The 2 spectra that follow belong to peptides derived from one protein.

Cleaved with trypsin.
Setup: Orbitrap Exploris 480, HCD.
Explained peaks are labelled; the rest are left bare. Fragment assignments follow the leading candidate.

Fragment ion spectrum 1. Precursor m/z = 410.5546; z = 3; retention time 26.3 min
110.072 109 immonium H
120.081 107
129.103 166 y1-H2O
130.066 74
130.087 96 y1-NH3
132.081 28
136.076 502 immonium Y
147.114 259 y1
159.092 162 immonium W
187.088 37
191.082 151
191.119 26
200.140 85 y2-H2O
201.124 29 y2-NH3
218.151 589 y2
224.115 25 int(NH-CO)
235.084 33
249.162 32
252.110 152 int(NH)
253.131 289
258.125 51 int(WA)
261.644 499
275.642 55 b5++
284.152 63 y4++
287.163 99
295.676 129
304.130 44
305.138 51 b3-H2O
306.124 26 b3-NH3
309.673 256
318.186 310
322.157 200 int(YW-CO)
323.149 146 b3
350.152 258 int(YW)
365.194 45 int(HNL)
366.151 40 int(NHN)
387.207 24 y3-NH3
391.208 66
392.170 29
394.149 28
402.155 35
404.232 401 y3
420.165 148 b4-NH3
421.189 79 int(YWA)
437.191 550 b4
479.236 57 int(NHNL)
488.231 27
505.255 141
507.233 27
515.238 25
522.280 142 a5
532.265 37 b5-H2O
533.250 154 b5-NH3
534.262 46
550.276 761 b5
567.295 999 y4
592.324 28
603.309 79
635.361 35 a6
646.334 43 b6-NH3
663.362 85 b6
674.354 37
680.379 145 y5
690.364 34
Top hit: ANHNLLYWAK
Posterior probability: 99%

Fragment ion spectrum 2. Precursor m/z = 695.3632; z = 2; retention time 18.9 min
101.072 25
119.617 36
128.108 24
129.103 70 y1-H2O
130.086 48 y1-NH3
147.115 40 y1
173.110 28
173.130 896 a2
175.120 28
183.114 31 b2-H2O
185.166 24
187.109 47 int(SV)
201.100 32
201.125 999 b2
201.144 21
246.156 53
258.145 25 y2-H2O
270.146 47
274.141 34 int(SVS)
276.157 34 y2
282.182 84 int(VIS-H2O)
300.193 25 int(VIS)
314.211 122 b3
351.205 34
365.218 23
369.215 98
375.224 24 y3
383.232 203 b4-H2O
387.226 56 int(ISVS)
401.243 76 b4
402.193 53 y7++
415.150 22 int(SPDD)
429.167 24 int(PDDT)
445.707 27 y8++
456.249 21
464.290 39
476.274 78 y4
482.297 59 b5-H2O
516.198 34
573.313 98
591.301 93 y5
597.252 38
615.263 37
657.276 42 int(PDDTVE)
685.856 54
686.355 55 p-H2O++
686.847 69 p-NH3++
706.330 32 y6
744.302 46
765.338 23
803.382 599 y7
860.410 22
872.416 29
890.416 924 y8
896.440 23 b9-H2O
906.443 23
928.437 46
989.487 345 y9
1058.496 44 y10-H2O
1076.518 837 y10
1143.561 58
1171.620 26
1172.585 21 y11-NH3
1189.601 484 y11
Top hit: TVISVSPDDTVEK
Posterior probability: 99%

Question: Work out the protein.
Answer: CBS domain-containing protein (C3Y92_01935, A0A4P6HHV2, Solidesulfovibrio carbinolicus).

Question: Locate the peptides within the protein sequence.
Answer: TVISVSPDDTVEK (85-97), ANHNLLYWAK (208-217).

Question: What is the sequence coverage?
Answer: 23 of the 220 residues, or 10%.